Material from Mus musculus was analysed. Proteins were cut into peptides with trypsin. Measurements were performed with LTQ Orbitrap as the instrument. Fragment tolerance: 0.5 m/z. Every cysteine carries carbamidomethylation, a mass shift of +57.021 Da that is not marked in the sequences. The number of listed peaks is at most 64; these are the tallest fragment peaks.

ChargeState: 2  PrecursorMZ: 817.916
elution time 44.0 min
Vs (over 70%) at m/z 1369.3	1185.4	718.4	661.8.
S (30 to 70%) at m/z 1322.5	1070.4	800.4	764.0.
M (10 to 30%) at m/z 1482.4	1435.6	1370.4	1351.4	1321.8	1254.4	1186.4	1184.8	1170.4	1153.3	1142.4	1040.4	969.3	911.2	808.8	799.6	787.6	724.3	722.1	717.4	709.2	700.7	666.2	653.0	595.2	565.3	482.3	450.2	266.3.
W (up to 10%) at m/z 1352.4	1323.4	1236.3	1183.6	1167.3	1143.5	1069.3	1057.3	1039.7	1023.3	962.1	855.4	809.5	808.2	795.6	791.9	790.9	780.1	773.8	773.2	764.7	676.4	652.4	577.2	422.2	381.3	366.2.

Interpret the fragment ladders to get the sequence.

The neutral mass is 1633.817 Da for the 2+ precursor at m/z 817.916.

y series | from C-terminus | start H2O + H+ (19.018):
y? 381.3: +362.3 = a gap of unknown composition
y? 482.3: +101.0 = T
y? 595.2: +112.9 = L/I
y? 724.3: +129.1 = E
y? 855.4: +131.1 = M
y? 969.3: +113.9 = N
y? 1070.4: +101.1 = T
y? 1185.4: +115.0 = D
y? 1322.5: +137.1 = H
y? 1435.6: +113.1 = L/I
Subtract the last y ion from the whole peptide (MH+): 199.2 = a gap consistent with A + K/Q

Start at 1.007 (a proton) and follow the b series from the N-terminus:
b? 450.2: +449.2 = a gap of unknown composition
b? 565.3: +115.1 = D
b? 666.2: +100.9 = T
b? 780.1: +113.9 = N
b? 911.2: +131.1 = M
b? 1040.4: +129.2 = E
b? 1153.3: +112.9 = L/I
b? 1254.4: +101.1 = T
b? 1369.3: +114.9 = D
b? 1482.4: +113.1 = L/I
Whole peptide (MH+, less water) minus the last b ion: 134.4 = a gap of unknown composition

These singly charged ions give only part of the sequence: <gap 199.2>LHDTNMELTDL<gap 134.4>. Leu and Ile weigh the same, so both are written L.

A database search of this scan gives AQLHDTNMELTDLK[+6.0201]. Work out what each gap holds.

199.2 Da is AQ, whose residues add up to 199.096.
134.4 Da is K[+6.0201], whose residues add up to 134.115.
Its calculated mass is 1633.808 Da, and the precursor gives 1633.817.

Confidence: 99%
Fragment assignments: 381.3 [y3], 482.3 [y4], 595.2 [y5], 724.3 [y6], 855.4 [y7], 969.3 [y8], 1070.4 [y9], 1185.4 [y10], 1322.5 [y11], 661.8 [y11^2+], 1435.6 [y12], 718.4 [y12^2+], 450.2 [b4], 565.3 [b5], 666.2 [b6], 780.1 [b7], 911.2 [b8], 1040.4 [b9], 1153.3 [b10], 1254.4 [b11], 1369.3 [b12], 1482.4 [b13], 773.2 [y13-H2O^2+], 1023.3 [b9-NH3], 1236.3 [b11-H2O], 1351.4 [b12-H2O], 422.2 [a4], 808.8 [precursor-H2O^2+], 1186.4 [y10 M+1], 1323.4 [y11 M+1], 1370.4 [b12 M+1]